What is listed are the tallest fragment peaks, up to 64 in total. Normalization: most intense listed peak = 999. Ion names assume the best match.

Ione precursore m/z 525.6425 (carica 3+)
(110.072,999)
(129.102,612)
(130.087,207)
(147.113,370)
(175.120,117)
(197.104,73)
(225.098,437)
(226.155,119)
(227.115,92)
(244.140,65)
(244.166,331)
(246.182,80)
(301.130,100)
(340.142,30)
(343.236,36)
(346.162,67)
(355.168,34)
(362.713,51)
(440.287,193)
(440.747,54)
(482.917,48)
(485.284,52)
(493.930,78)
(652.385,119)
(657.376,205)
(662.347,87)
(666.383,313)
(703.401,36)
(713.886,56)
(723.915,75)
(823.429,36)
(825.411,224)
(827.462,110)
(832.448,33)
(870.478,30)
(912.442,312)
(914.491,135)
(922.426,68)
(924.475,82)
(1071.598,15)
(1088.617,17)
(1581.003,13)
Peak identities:
129.102 → y1-H2O
130.087 → y1-NH3
147.113 → y1
226.155 → y2-H2O
227.115 → b2-NH3
244.140 → b2
244.166 → y2
362.713 → b6++
657.376 → b12-H2O++
666.383 → b12++
Peptide: SRPQVRPKPTPSPK
Confidence in the match: fairly confident, 90%
Competing matches: nothing close
Modifications: none | Formula: C69H119N23O19 | Theoretical neutral mass: 1573.9053 Da | Precursor error: +0.3 ppm | Explained intensity: 38% | Protein: SH3 and PX domain-containing protein 2B (Sh3pxd2b, A2AAY5) | Protein's organism: Mus musculus | Observed mass: 1573.906 Da
Further peaks fit a co-eluting peptide: HSGTGATPPVK (2+, m/z 526.28): b2 225.098, y2 246.182, y3 343.236, y4 440.287, y9 827.462, y10 914.491

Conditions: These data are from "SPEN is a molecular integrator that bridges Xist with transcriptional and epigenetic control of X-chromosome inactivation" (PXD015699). In terms of species, the sample is from Mus musculus. Experimental condition: material: nuclear extract; extract: GFP-trap immunoprecipitate. Cleavage enzyme: trypsin. The instrument in this experiment was Q Exactive HF-X; ions were fragmented by HCD.